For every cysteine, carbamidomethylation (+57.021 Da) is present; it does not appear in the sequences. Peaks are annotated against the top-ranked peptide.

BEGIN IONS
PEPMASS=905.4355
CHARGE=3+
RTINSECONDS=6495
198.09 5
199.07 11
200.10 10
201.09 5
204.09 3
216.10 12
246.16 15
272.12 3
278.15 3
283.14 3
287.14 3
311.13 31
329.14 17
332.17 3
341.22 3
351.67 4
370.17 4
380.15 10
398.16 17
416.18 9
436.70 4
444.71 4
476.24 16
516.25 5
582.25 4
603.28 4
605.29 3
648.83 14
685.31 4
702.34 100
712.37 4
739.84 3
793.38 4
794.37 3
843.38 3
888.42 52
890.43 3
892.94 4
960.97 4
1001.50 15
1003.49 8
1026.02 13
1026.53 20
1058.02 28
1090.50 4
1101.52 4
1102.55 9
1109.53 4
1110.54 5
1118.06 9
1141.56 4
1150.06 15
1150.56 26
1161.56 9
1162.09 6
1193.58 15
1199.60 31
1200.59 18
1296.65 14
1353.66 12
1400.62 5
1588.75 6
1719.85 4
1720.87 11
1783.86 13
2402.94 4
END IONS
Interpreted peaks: 246.16 y2+, 476.24 y4+, 605.29 y5+, 702.34 y6+, 351.67 y6++, 888.42 y7+, 444.71 y7++, 1001.50 y8+, 1102.55 y9+, 1199.60 y10+, 1296.65 y11+, 648.83 y11++, 1353.66 y12+, 1783.86 y16+, 960.97 y17++, 1058.02 y19++, 1101.52 y20++, 1150.06 y21++, 1193.58 y22++, 201.09 b2+, 329.14 b3+, 416.18 b4+, 794.37 b8+, 685.31 y6-NH3+, 1026.02 y19-CH4SO++, 1118.06 y21-CH4SO++, 311.13 b3-H2O+, 398.16 b4-H2O+, 582.25 b6-H2O+, 1109.53 b11-H2O+, 1400.62 b14-H2O+, 198.09 int QS-H2O, 200.10 int AQ, 216.10 int QS, 272.12 int SPS, 287.14 int AQS, 332.17 int PPH, 516.25 int PSPPH, 1026.53 y19-CH4SO++ isotope, 1110.54 b11-H2O+ isotope, 1150.56 y21++ isotope
Best match: EAQSPSPPHPVSM(+15.99)GPPTLWPETEAR
How sure: confident
Mods: oxidation on M13; Chemical formula: C119H180N32O39S; Error: +1.5 ppm; Species: Macaca mulatta; Observed mass: 2713.285 Da

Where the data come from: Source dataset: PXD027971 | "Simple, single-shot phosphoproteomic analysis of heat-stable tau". Organisms in this study: Macaca mulatta and Rattus norvegicus. Sample conditions: material: dorsolateral prefrontal cortex; time: 15.5 years of age; age group: young; extract: heat-stable fraction, total lysate (unenriched). Digestion enzyme: trypsin. Acquisition was done on Q Exactive.